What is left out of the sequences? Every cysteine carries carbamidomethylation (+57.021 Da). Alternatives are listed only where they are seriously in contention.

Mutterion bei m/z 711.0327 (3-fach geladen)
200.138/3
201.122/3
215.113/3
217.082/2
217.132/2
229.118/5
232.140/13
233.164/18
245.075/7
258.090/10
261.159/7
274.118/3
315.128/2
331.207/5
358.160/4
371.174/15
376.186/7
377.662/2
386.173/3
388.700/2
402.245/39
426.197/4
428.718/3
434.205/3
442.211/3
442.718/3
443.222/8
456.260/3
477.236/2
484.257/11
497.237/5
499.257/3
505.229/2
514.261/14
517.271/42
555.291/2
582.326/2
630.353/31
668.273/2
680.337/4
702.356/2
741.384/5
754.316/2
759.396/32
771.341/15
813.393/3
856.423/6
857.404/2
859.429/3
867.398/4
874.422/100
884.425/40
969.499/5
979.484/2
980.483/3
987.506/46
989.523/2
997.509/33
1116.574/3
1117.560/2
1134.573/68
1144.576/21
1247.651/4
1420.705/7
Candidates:
- AKENAPCLIFIDEIDAVGR	firm, 99%
PTMs: only the fixed ones | Theoretical neutral mass: 2130.0779 Da | Intensity explained: 93% | Bonds covered: 14 of 18 | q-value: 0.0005
Marked peaks:
200.138	b2
201.122	internal ID-CO
215.113	y2-NH3
217.082	internal DE-CO
229.118	internal ID
232.140	y2
233.164	internal IF-CO
245.075	internal DE
258.090	internal PC
261.159	internal IF
274.118	internal CL
315.128	internal ENA
331.207	y3
358.160	internal IDE
371.174	internal PCL
376.186	internal FID
377.662	b7-NH3++
386.173	b7++
402.245	y4
426.197	b4-NH3
434.205	b8-NH3++
442.211	internal APCL
442.718	b8++
443.222	b4
484.257	internal PCLI
497.237	b5-NH3
499.257	b9++
505.229	internal FIDE
514.261	b5
517.271	y5
630.353	y6
741.384	y7-H2O
754.316	b7-NH3
759.396	y7
771.341	b7
867.398	b8-NH3
874.422	y8
884.425	b8
969.499	y9-H2O
980.483	b9-NH3
987.506	y9
997.509	b9
1116.574	a10
1134.573	y10
1144.576	b10
1247.651	y11

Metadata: Species in the dataset: Synechococcus sp. and Picosynechococcus sp. PCC 7002. Sample details: strain: PCC 7002; material: cells; medium: A+ medium, 37 °C, continuous light; treatment: biotin-phenol 2.5 mM 30 min then H2O2 10 mM 1 min (APEX2 labelling); extract: streptavidin enrichment of biotinylated proteins, on-bead trypsin digest. Enzyme used for proteolysis: trypsin. Which instrument? Q Exactive HF-X. Where isotope peaks gave a fragment's charge, it was converted to its singly charged m/z.